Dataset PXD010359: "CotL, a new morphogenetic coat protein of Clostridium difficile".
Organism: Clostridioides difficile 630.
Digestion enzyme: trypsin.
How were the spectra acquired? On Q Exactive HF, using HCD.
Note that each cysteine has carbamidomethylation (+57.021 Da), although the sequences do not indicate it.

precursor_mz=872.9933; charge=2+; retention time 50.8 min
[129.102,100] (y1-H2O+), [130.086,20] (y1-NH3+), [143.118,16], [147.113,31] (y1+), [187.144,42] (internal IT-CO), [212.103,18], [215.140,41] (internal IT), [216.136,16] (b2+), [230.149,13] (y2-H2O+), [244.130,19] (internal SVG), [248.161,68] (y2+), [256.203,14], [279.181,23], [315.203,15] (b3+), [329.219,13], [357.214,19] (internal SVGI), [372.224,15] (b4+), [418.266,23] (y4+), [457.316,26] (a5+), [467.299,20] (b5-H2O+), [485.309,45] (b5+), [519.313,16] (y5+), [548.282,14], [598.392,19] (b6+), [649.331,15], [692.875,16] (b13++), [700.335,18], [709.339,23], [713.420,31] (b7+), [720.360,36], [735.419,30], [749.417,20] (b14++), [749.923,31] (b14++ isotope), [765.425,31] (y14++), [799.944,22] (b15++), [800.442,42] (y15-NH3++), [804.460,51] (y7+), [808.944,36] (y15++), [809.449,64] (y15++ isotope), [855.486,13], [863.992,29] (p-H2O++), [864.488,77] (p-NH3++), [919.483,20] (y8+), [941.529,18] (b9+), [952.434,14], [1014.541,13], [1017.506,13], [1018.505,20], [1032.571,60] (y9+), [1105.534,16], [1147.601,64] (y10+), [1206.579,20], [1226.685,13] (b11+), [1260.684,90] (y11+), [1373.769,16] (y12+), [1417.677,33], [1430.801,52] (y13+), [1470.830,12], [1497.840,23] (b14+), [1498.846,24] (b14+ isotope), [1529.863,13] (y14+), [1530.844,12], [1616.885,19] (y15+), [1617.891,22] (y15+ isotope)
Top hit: KSVGIIDIDRETGITK
Estimated confidence: almost certain, 99%
Elemental formula: C75H133N21O26
Calculated mass: 1743.9731 Da
Precursor error: -0.6 ppm
Share of listed intensity explained: 79%
Bonds covered: 14 of 15
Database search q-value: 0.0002
Protein match: Succinate-semialdehyde dehydrogenase (NAD(P)+) (sucD, Q185L7)
Protein positions: 91-106
Species: Clostridioides difficile
Stretches of unproven order: R10-E11